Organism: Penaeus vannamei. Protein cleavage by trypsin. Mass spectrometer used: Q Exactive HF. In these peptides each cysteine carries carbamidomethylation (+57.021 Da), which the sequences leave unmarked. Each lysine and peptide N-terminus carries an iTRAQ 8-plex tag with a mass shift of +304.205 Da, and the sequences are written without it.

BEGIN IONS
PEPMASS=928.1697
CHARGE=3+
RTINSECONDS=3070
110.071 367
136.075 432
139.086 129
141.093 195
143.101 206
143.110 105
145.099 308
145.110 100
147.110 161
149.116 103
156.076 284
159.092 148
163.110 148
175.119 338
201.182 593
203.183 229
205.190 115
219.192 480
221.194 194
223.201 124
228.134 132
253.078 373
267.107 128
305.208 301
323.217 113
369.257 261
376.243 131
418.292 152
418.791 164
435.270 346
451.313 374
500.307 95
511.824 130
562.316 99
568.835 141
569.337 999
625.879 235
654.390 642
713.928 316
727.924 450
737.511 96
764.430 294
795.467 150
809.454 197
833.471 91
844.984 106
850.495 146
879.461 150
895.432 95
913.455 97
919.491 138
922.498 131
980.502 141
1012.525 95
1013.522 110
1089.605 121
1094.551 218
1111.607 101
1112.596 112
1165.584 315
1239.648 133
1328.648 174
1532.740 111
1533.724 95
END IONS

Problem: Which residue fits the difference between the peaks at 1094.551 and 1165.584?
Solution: The residue matching the gap of 71.033 is alanine (A), residue mass 71.037.

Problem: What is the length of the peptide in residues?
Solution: 19 residues.

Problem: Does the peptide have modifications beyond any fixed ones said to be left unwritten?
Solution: Negative.

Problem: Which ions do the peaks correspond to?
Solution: 175.119 [y1+ +R], 435.270 [y3+ +FI], 764.430 [y6+ +TID], 879.461 [y7+ +D], 980.502 [y8+ +T], 1094.551 [y9+ +N], 1165.584 [y10+ +A], 1328.648 [y11+ +Y], 1532.740 [y13+ +GF], 737.511 [b1+ +K], 369.257 [b1++], 418.791 [b2++ +V], 511.824 [b4++ +GE], 569.337 [b5++ +D], 625.879 [b6++ +L], 654.390 [b7++ +G], 727.924 [b8++ +F], 809.454 [b9++ +Y], 844.984 [b10++ +A], 1239.648 [b17-NH3++], 922.498 [prec-NH3+++], 136.075 [imm Y]

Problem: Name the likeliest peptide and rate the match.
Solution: KVGEDLGFYANTDTIDFIR
ID confidence: secure, 99%

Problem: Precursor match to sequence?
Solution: The theoretical m/z is 928.1672, which gives an error of +2.7 ppm.

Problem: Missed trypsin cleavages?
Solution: Yes; the enzyme missed 1, after K1.